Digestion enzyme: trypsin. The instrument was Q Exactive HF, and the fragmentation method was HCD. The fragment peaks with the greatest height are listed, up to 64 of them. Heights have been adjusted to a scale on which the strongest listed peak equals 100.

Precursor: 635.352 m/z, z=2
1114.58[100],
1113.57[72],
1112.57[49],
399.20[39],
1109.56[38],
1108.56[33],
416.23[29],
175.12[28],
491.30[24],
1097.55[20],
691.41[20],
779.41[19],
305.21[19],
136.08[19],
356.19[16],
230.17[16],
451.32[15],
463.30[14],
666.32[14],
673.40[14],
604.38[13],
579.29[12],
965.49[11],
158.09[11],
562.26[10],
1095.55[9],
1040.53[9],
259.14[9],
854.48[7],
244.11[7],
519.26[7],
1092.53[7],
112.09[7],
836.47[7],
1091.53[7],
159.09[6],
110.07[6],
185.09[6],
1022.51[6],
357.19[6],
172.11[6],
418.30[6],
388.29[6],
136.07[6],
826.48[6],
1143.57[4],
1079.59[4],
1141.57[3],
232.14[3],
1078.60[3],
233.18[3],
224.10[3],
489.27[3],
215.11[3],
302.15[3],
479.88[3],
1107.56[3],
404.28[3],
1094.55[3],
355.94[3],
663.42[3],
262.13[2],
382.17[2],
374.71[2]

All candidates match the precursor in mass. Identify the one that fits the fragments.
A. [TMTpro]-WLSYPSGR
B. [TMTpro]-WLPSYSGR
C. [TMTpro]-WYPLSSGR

(A)
Matched b and y ions stand at 10 for A, 6 for B and 4 for C.

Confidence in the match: very high, 99%
Peaks accounted for: 112.09 imm(R-NH3) | 136.08 imm(Y) | 158.09 y1-NH3 | 159.09 imm(W) | 175.12 y1 | 215.11 y2-NH3 | 232.14 y2 | 302.15 y3-NH3 | 305.21 tag ion | 399.20 y4-NH3 | 416.23 y4 | 463.30 a1 | 491.30 b1 | 562.26 y5-NH3 | 579.29 y5 | 604.38 b2 | 663.42 a3 | 666.32 y6 | 673.40 b3-H2O | 691.41 b3 | 779.41 y7 | 826.48 a4 | 836.47 b4-H2O | 854.48 b4